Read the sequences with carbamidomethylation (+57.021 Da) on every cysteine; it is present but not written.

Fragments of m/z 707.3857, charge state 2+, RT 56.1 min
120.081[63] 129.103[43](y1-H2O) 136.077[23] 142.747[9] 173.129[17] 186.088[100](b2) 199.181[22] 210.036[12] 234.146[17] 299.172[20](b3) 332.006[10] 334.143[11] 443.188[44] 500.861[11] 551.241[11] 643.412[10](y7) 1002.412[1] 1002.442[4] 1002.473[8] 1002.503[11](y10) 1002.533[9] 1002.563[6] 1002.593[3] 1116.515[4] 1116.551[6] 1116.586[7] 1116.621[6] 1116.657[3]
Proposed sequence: GQLIDDEAVAAALK
Assignment confidence: 90%
Close rivals: none found
Modified residues: none; Formula: C61H104N16O22; Precursor error: +4.1 ppm; Backbone bonds with an ion: 4 of 13; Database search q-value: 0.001

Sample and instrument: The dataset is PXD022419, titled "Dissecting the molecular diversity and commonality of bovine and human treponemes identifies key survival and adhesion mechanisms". Experimental condition: material: cell pellet. The peptides come from proteins digested with trypsin. The instrument in this experiment was Q Exactive.